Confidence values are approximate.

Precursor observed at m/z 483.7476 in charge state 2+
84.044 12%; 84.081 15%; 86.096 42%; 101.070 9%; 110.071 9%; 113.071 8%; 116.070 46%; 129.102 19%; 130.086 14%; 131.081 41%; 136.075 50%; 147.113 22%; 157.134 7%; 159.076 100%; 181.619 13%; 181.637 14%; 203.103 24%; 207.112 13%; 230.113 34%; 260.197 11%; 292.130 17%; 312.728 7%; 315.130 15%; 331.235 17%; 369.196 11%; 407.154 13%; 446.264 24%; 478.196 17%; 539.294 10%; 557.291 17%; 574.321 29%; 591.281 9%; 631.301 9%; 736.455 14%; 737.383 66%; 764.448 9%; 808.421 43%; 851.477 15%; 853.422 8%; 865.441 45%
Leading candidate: TGAYQDALK (prob. 0.99)
Modifications: none; Mass error: -1.2 ppm; Bonds covered: 8 of 8; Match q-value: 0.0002; Precursor neutral mass: 965.481 Da; Specificity: one end was not made by the enzyme; Order taken from the database: none
Fragment matches: {"b2": 159.08, "y6": 737.38, "imm Y": 136.08, "y8": 865.44, "y7": 808.42, "imm L/I": 86.10, "a2": 131.08, "b3": 230.11, "y5": 574.32, "y4": 446.26, "y1": 147.11, "y1-H2O": 129.10, "y5-NH3": 557.29, "internal YQ": 292.13, "y3": 331.24, "internal AYQD": 478.20, "internal QDA": 315.13, "imm K-NH3": 84.08, "y1-NH3": 130.09, "internal YQD": 407.15, "imm Q-NH3": 84.04, "y6++": 369.20, "y2": 260.20, "imm Q": 101.07}

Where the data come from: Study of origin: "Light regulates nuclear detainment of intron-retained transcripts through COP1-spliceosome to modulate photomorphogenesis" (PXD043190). The sample derives from Arabidopsis thaliana. The sample: genotype: DCS2 overexpression (YFP tag); treatment: immunoprecipitation bait DCS2 (YFP tag). The sample was digested using trypsin. The instrument was Orbitrap Fusion, and the fragmentation method was HCD.